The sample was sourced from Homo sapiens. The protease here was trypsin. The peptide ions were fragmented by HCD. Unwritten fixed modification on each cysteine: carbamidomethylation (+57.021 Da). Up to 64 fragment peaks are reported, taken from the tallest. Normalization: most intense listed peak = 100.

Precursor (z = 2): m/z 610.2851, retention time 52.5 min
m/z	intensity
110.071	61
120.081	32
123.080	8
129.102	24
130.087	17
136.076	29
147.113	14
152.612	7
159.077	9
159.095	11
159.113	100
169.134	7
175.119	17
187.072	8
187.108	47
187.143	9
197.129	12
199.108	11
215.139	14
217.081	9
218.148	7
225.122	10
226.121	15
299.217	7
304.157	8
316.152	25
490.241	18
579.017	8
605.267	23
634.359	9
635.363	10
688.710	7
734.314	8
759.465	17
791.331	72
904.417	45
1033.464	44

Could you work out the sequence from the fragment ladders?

The precursor, m/z 610.2851 with charge state 2+, has neutral mass 1218.556 Da.

y series | from C-terminus | start H2O + H+ (19.018):
y1 175.119: +156.101 = R
y2 304.157: +129.038 = E
y3 490.241: +186.084 = W
y4 605.267: +115.026 = D
y5 734.314: +129.047 = E
y6 791.331: +57.017 = G
y7 904.417: +113.086 = L/I
y8 1033.464: +129.047 = E
Step from the last y ion to MH+: 186.10 = a gap (could be W, or S + V, in either order)

b ions in order from the N-terminus, measured from a proton (1.007):
b2 187.108: +186.101 = a gap (could be S + V, in either order)
b3 316.152: +129.044 = E

So far the sequence reads {186.101}ELGEDWER, with masses in place of the unread parts. Any L could be I.

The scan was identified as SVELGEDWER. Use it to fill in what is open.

- SV: calculated 186.100, observed 186.101
The peptide's calculated mass is 1218.552 Da.

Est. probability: 0.99
Annotation: 175.119 [y1], 304.157 [y2], 490.241 [y3], 605.267 [y4], 734.314 [y5], 791.331 [y6], 904.417 [y7], 1033.464 [y8], 187.108 [b2], 316.152 [b3], 159.113 [a2], 159.077 [internal-GE-CO], 187.072 [internal-GE]